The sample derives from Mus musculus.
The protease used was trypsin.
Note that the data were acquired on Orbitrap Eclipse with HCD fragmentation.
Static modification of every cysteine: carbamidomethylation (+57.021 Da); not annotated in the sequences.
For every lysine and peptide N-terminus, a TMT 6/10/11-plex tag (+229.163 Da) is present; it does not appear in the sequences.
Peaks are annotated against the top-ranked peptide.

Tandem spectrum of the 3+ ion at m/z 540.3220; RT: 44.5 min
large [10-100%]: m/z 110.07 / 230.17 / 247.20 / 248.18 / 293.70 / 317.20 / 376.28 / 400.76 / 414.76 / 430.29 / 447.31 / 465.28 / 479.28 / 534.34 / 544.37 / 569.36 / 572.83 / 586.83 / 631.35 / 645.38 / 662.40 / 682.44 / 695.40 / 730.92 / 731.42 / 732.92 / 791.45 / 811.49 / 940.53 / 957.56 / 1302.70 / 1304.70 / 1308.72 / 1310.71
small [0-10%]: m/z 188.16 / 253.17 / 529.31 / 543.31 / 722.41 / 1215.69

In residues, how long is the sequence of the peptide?
Its length is 10 residues.

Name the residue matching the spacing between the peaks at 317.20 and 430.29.
The peaks are 113.09 apart, matching leucine or isoleucine (L/I) with residue mass 113.08.

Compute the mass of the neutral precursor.
M = (m/z − 1.00728) × 3 = 1617.944 Da.

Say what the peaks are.
230.17: intact tag, 293.70: b3++, 317.20: b1+, 376.28: y1+, 414.76: b5++, 430.29: b2+, 447.31: y2+, 479.28: b6++, 534.34: y3+, 543.31: b7++, 569.36: b3-NH3+, 586.83: b8++, 645.38: y4-NH3+, 662.40: y4+, 682.44: b4-NH3+, 791.45: y5+, 811.49: b5-NH3+, 940.53: b6-NH3+, 957.56: b6+

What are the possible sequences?
SLRLEEQSAK (very high)

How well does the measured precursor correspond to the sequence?
Using the theoretical m/z of 540.3225, one obtains an error of -0.9 ppm.

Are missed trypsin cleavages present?
Missed cleavages: 1; C-terminal to R3.

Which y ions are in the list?
y1, y2, y3, y4 and y5.